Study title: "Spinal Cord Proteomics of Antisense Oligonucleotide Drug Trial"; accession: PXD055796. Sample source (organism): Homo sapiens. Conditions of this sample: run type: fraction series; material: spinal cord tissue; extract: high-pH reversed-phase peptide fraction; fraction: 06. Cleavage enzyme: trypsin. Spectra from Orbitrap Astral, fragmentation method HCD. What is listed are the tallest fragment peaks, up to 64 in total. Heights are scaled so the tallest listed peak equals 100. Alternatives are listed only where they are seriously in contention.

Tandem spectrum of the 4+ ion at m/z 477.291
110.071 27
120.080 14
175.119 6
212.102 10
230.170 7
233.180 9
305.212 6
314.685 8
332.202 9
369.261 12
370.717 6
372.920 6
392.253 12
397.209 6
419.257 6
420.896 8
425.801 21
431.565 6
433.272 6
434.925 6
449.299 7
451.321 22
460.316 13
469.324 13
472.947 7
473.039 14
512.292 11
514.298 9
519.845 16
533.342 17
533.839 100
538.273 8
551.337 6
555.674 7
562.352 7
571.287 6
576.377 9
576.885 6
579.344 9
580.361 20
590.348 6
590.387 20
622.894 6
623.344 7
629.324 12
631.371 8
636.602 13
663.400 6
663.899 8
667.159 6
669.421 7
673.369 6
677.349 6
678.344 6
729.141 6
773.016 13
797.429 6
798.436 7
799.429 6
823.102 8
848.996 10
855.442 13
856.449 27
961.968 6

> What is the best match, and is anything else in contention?
(tmtpro)-K(tmtpro)LSEIM(ox)EK(tmtpro)
Confidence: 0.99

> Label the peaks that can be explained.
533.839  b4^2+
451.321  y1
425.801  b2^2+
580.361  y2
590.387  b5^2+
473.039  p-NH3^4+
469.324  b3^2+
460.316  b3-H2O^2+
369.261  b1^2+
663.899  b6^2+
562.352  y2-H2O
663.400  y3-CH4SO
305.212  whole tag